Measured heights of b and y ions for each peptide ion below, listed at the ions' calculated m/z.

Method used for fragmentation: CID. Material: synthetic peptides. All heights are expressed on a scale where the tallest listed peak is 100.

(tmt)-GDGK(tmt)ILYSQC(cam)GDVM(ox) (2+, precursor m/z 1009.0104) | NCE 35
402.22 18 b2+
597.20 3 y5+
603.37 3 b7++
646.88 4 b8++
710.91 7 b9++
725.26 1 y6+
790.93 9 b10++
812.29 3 y7+
816.50 5 b4+
819.44 5 b11++
876.95 100 b12++
926.49 78 b13++
929.58 9 b5+
975.35 2 y8+
1042.67 11 b6+
1088.44 1 y9+
1205.73 16 b7+
1292.76 3 b8+
1420.82 4 b9+
1615.80 11 y12+

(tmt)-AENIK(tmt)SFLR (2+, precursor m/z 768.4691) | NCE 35
288.20 1 y2+
301.21 17 b1+
430.25 41 b2+
435.27 10 y3+
440.28 1 y5++
496.83 6 y6++
507.82 11 b5++
522.30 22 y4+
544.29 26 b3+
551.34 12 b6++
553.85 89 y7++
618.37 20 y8++
624.87 54 b7++
657.38 19 b4+
681.41 100 b8++
879.56 29 y5+
992.65 20 y6+
1014.63 25 b5+
1101.67 8 b6+
1106.69 58 y7+
1235.73 33 y8+
1248.74 12 b7+
1361.82 70 b8+

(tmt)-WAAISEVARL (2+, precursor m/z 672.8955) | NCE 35
288.20 4 y2+
359.24 3 y3+
416.25 23 b1+
429.76 6 y8++
458.31 27 y4+
465.27 1 y9++
487.29 18 b2+
558.32 46 b3+
587.35 10 y5+
607.35 100 b9++
758.44 14 b5+
787.47 15 y7+
858.50 19 y8+
887.48 38 b6+
929.54 46 y9+
986.55 16 b7+
1057.59 10 b8+

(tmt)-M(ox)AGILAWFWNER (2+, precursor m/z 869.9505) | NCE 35
304.16 3 y2+
377.21 26 b1+
418.20 9 y3+
448.24 11 b2+
505.26 14 b3+
604.28 26 y4+
617.82 6 y9++
618.35 34 b4+
681.85 3 y11++
731.43 37 b5+
751.35 63 y5+
802.47 77 b6+
937.43 74 y6+
988.55 29 b7+
1008.47 97 y7+
1121.55 100 y8+
1135.62 29 b8+
1234.64 20 y9+
1291.66 63 y10+
1321.70 11 b9+
1362.70 77 y11+
1435.74 6 b10+
1564.78 20 b11+

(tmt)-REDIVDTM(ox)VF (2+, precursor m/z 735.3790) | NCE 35
265.15 2 y2+
386.27 3 b1+
412.19 2 y3+
421.75 5 b5++
479.26 100 b6++
513.24 10 y4+
515.31 3 b2+
529.79 14 b7++
603.31 68 b8++
628.26 1 y5+
630.34 35 b3+
652.84 57 b9++
743.42 4 b4+
840.42 5 y7+
842.49 11 b5+
957.52 48 b6+
1058.57 3 b7+
1205.60 4 b8+

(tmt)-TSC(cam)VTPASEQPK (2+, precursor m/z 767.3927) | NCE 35
244.17 32 y2+
330.17 5 y6++
331.22 8 b1+
372.22 10 y3+
418.25 5 b2+
429.22 5 y8++
478.76 5 y9++
501.27 5 y4+
578.28 22 b3+
588.30 20 y5+
602.29 20 y11++
659.34 43 y6+
677.35 60 b4+
756.39 25 y7+
778.40 80 b5+
857.44 10 y8+
875.45 5 b6+
946.49 27 b7+
956.50 10 y9+
1033.52 15 b8+
1116.54 5 y10+
1162.56 43 b9+
1203.57 8 y11+
1290.62 100 b10+
1387.67 2 b11+

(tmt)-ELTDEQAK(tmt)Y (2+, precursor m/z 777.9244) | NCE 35
359.21 20 b1+
472.30 14 b2+
491.76 1 y6++
539.34 17 y2+
542.28 1 y7++
573.34 11 b3+
610.38 17 y3+
687.39 94 b8++
688.37 100 b4+
738.43 19 y4+
817.41 19 b5+
867.48 69 y5+
945.47 16 b6+
982.50 18 y6+
1016.51 16 b7+
1083.55 21 y7+
1196.64 21 y8+

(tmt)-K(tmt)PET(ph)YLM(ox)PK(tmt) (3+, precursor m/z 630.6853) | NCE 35
294.22 13 b1++
310.69 2 y3++
342.74 3 b2++
376.28 12 y1+
407.27 15 b3++
448.76 100 y5++
473.33 54 y2+
497.77 3 b4++
539.27 2 y6++
579.30 6 b5++
587.43 28 b1+
603.79 79 y7++
620.36 15 y3+
635.85 14 b6++
652.31 5 y8++
709.36 41 b7++
733.45 9 y4+
813.52 2 b3+
896.51 22 y5+
1303.62 2 y8+

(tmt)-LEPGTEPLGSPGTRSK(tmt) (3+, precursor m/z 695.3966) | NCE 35
343.25 18 b1+
376.28 3 y1+
437.77 12 y6++
463.31 7 y2+
472.30 69 b2+
481.29 3 y7++
509.80 4 y8++
569.35 2 b3+
614.86 85 y10++
626.37 2 b4+
679.39 6 y11++
727.42 5 b5+
729.91 4 y12++
758.42 6 y13++
806.95 100 y14++
811.44 5 b14++
854.96 1 b15++
856.46 44 b6+
871.47 24 y15++
874.53 10 y6+
961.56 2 y7+
1018.58 4 y8+
1066.60 3 b8+
1123.62 2 b9+
1210.65 5 b10+
1228.72 8 y10+
1458.81 2 y12+

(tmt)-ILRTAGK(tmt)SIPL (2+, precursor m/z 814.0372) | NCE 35
343.25 2 b1+
456.34 1 b2+
586.37 3 y9++
599.91 9 b7++
612.44 3 b3+
643.42 62 b8++
699.96 100 b9++
713.49 1 b4+
748.49 6 b10++
784.52 2 b5+
843.55 1 y6+
914.59 1 y7+
1015.63 2 y8+
1284.82 1 y10+
1285.84 2 b8+
1398.92 6 b9+